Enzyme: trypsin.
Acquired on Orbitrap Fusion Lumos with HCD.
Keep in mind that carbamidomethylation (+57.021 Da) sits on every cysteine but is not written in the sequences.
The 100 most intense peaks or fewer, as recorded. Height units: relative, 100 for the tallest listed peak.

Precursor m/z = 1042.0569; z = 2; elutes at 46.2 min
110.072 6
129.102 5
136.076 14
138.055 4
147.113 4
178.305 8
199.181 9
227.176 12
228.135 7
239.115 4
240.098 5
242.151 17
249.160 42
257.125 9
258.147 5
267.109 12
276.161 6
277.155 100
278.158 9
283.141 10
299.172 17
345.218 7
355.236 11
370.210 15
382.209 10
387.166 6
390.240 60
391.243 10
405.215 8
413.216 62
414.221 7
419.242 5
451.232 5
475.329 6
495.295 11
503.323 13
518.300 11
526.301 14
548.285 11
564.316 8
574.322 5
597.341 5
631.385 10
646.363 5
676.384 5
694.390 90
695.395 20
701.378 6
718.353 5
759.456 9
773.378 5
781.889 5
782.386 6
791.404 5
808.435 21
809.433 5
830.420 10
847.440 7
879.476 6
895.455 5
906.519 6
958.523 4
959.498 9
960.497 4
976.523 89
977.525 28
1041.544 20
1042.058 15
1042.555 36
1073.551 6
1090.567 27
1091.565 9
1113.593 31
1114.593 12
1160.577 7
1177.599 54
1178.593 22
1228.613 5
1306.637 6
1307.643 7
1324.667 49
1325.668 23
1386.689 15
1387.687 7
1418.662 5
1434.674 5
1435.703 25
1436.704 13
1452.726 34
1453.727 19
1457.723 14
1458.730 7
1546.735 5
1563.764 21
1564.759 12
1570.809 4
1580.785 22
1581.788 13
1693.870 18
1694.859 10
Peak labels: 147.113: y1, 574.322: y5, 1113.593: y12, 1228.613: y13, 1386.689: y15, 1457.723: y16, 1570.809: y17, 228.135: b2, 299.172: b3, 129.102: y1-H2O, 495.295: b5-H2O, 1042.058: precursor 2+, 1042.555: precursor 2+ isotope, 1114.593: y12 isotope, 1387.687: y15 isotope, 1458.730: y16 isotope
Peptide: INALTIAGTDPSGGAGIQADLK 0.98
Modified residues: none
Monoisotopic mass: 2082.0957 Da
Precursor error: +1.7 ppm